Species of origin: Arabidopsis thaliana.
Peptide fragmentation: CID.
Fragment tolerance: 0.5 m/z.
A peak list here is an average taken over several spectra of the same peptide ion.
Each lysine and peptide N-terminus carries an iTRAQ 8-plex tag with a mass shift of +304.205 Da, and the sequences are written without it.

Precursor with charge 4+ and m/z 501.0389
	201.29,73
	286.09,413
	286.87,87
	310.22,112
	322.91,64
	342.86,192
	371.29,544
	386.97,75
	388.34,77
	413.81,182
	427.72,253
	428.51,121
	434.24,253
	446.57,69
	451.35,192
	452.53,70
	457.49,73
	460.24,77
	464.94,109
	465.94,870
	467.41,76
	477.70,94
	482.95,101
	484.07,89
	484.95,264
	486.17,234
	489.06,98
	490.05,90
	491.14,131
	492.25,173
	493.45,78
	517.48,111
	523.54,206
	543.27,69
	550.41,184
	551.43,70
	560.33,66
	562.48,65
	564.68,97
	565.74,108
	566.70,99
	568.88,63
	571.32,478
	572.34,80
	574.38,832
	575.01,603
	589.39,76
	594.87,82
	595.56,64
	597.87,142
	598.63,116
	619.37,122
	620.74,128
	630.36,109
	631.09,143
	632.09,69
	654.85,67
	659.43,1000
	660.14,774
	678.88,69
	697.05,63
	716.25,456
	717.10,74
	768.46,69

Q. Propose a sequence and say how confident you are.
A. EHLGLPNRDDVK
Conf.: high

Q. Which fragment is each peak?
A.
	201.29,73 n/a
	286.09,413 b2(2+)
	286.87,87 n/a
	310.22,112 n/a
	322.91,64 n/a
	342.86,192 b3(2+)
	371.29,544 b4(2+)
	386.97,75 n/a
	388.34,77 n/a
	413.81,182 n/a
	427.72,253 b5(2+)
	428.51,121 n/a
	434.24,253 b1
	446.57,69 n/a
	451.35,192 y1
	452.53,70 y1 iso1
	457.49,73 n/a
	460.24,77 n/a
	464.94,109 n/a
	465.94,870 n/a
	467.41,76 n/a
	477.70,94 n/a
	482.95,101 n/a
	484.07,89 n/a
	484.95,264 n/a
	486.17,234 n/a
	489.06,98 n/a
	490.05,90 n/a
	491.14,131 n/a
	492.25,173 n/a
	493.45,78 n/a
	517.48,111 n/a
	523.54,206 y11(3+)
	543.27,69 a2
	550.41,184 y2
	551.43,70 y2 iso1
	560.33,66 n/a
	562.48,65 n/a
	564.68,97 n/a
	565.74,108 n/a
	566.70,99 n/a
	568.88,63 n/a
	571.32,478 b2
	572.34,80 b2 iso1
	574.38,832 y7(2+)
	575.01,603 n/a
	589.39,76 n/a
	594.87,82 n/a
	595.56,64 n/a
	597.87,142 n/a
	598.63,116 n/a
	619.37,122 n/a
	620.74,128 n/a
	630.36,109 n/a
	631.09,143 y8(2+)
	632.09,69 n/a
	654.85,67 n/a
	659.43,1000 y9(2+)
	660.14,774 n/a
	678.88,69 n/a
	697.05,63 n/a
	716.25,456 y10(2+)
	717.10,74 n/a
	768.46,69 n/a

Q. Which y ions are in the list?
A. y1, y2, y7, y8, y9, y10 and y11.

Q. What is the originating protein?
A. Phosphomethylpyrimidine synthase, chloroplastic (THIC, O82392), residues 489 to 500.

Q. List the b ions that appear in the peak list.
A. b1, b2, b3, b4 and b5.